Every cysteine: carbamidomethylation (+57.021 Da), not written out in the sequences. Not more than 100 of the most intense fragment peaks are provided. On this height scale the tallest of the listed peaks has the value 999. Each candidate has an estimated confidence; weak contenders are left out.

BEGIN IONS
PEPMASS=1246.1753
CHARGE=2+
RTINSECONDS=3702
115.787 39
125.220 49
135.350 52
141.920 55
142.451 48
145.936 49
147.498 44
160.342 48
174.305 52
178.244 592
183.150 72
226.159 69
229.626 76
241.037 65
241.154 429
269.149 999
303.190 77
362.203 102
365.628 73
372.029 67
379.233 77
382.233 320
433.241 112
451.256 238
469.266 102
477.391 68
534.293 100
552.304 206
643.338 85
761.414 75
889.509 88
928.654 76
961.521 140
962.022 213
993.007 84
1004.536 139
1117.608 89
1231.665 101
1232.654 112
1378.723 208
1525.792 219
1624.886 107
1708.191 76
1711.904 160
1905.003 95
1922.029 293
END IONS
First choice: (+26)-ELISTPISVFFNIDKTNIASQK
Conf.: strong
Share of listed intensity explained: 66%
Backbone bonds with an ion: 14 of 21
Observed mass: 2490.336 Da
Residues the ladder does not order: E1-L2, P6-I7, S8-V9, T16-I18, S20-K22
Assignments:
mz,ion
269.149,b2
241.154,a2
382.233,b3
1922.029,y17
451.256,b4-H2O
1525.792,y13
962.022,y17(2+) M+1
1378.723,y12
552.304,b5-H2O
1711.904,y15
961.521,y17(2+)
1004.536,y9
433.241,y4
469.266,b4
362.203,y3
1231.665,y11
1905.003,y17-NH3
1117.608,y10
889.509,y8
643.338,y6-NH3
761.414,y7

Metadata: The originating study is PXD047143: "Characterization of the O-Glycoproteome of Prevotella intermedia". Sampled organism(s): Prevotella intermedia ATCC 25611 = DSM 20706. Sample details: strain: ATCC 25611. The digest was prepared with trypsin. MS instrument: Orbitrap Fusion Lumos.